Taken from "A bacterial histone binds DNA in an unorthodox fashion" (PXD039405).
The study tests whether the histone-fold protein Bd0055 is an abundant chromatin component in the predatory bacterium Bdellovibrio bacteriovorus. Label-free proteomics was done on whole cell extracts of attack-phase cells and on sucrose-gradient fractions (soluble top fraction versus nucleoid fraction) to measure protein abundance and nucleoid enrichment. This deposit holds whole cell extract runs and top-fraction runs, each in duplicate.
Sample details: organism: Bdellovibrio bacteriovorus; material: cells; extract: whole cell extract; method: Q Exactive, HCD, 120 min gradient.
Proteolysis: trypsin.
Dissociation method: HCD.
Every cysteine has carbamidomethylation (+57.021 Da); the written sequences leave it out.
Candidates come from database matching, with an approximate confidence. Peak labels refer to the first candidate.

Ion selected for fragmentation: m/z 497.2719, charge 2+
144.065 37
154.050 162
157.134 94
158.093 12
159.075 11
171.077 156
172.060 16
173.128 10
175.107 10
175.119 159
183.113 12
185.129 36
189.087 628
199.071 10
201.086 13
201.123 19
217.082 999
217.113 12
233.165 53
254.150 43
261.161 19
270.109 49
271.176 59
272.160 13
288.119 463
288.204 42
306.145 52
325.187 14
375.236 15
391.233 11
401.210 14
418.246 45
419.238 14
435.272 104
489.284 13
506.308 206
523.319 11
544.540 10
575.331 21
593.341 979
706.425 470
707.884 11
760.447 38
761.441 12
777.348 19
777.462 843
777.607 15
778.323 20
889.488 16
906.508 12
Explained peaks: 175.119 y1 | 288.204 y2 | 435.272 y3 | 506.308 y4 | 593.341 y5 | 706.425 y6 | 777.462 y7 | 906.508 y8 | 217.082 b2 | 288.119 b3 | 158.093 y1-NH3 | 271.176 y2-NH3 | 418.246 y3-NH3 | 489.284 y4-NH3 | 575.331 y5-H2O | 199.071 b2-H2O | 270.109 b3-H2O | 189.087 a2 | 157.134 internal AL-CO | 159.075 internal SA | 173.128 internal LS-CO | 183.113 internal LS-H2O | 185.129 internal AL | 201.086 internal EA | 201.123 internal LS | 233.165 internal FL-CO | 254.150 internal ALS-H2O | 261.161 internal FL | 272.160 internal ALS | 306.145 internal SAF
Leading candidate: SEALSAFLR
Confidence: firm
Other candidates: none
PTMs: none
Calculated monoisotopic mass: 992.5291 Da
Matched intensity: 90%
Cleavages seen: 8 of 8
Source protein: Protein translocase subunit SecA (secA, Q6MR29)
Protein positions: 444-452
Species: Bdellovibrio bacteriovorus
Stretches of unproven order: none